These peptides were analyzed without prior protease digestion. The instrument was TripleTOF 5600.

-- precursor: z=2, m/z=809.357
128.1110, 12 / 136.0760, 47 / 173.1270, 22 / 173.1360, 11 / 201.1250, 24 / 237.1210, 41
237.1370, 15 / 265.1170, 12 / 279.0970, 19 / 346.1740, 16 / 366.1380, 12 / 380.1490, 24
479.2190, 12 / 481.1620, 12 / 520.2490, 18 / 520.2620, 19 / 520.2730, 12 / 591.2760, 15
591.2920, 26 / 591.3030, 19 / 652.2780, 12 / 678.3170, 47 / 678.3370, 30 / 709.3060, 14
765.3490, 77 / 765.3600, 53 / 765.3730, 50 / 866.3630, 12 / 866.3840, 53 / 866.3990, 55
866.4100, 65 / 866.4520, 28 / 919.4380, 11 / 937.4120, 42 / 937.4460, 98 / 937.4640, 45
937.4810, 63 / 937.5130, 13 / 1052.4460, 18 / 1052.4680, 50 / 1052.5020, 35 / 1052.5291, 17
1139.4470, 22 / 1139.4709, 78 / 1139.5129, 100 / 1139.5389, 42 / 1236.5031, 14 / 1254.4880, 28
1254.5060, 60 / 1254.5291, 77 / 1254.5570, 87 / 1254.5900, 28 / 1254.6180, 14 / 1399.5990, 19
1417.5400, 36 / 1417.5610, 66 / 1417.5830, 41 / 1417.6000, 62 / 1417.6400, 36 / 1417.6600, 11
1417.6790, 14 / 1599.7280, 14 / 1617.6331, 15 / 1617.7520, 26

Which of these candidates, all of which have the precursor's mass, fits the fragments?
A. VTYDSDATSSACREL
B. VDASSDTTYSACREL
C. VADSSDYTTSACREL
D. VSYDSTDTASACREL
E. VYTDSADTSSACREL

VTYDSDATSSACREL, option A.

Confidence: firm
Matched peaks: imm(Y) 136.0760 | a2 173.1270 | b2 201.1250 | b3-18 346.1740 | int TYD 380.1490 | b4 479.2190 | y4 520.2490 | y5 591.2920 | y6 678.3170 | y13^2 709.3060 | y7 765.3600 | y8 866.3990 | y9-18 919.4380 | y9 937.4460 | y10 1052.4680 | y11 1139.5129 | y12-18 1236.5031 | y12 1254.5291 | y13-18 1399.5990 | y13 1417.5830